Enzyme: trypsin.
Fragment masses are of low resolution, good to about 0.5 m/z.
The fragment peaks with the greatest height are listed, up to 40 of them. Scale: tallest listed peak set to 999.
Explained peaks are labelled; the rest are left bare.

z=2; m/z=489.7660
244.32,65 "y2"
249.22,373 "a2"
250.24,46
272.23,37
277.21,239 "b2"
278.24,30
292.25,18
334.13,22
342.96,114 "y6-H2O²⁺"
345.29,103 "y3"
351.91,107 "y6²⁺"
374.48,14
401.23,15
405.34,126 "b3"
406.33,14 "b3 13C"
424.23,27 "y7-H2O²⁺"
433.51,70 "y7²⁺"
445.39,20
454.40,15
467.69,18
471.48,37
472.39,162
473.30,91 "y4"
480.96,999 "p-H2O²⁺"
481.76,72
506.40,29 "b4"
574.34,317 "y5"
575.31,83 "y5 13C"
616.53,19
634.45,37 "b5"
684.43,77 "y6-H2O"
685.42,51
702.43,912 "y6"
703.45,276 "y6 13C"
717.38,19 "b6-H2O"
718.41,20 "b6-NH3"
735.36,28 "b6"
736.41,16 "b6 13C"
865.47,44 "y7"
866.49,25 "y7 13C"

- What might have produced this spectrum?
  LYQTQTPK
Reliability: almost certain

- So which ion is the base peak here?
  The ion at m/z 480.96 is p-H2O²⁺, corresponding to the whole peptide after loss of water.